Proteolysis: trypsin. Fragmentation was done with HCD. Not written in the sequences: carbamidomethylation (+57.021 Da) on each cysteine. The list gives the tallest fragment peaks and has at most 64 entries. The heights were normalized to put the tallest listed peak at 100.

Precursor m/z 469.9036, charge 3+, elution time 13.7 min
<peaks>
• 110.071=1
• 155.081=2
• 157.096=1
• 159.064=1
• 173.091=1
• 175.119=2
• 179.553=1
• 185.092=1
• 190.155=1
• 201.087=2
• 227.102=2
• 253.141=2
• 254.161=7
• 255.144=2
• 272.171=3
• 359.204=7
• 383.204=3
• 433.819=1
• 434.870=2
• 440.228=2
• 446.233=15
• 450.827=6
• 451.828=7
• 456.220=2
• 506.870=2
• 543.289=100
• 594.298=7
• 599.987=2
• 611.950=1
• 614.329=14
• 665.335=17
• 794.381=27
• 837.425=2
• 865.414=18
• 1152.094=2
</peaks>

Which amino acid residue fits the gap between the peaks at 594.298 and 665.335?
A residue mass of 71.037, that of alanine (A), matches the observed gap of 71.037.

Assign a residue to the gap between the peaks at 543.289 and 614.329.
The interval measures 71.040 and matches alanine (A), residue mass 71.037.

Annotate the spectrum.
m/z 155.081: int GP
m/z 157.096: int PS-CO
m/z 173.091: int AQ(+0.98)-CO
m/z 175.119: y1
m/z 185.092: int PS
m/z 201.087: int AQ(+0.98)
m/z 227.102: int PE
m/z 254.161: b2
m/z 255.144: y2-NH3
m/z 272.171: y2
m/z 359.204: y3
m/z 383.204: b3
m/z 440.228: b4
m/z 446.233: y4
m/z 543.289: y5
m/z 594.298: b6
m/z 614.329: y6
m/z 665.335: b7
m/z 794.381: b8
m/z 837.425: a9
m/z 865.414: b9

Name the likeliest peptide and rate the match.
RPEGPGAQ(+0.98)APSSPR
Certainty: firm, 99%

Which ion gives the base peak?
Assignment for m/z 543.289: y5, i.e. the last 5 residues (PSSPR), charge 1+.

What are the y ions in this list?
y1, y2, y3, y4, y5 and y6.

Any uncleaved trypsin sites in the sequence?
None present.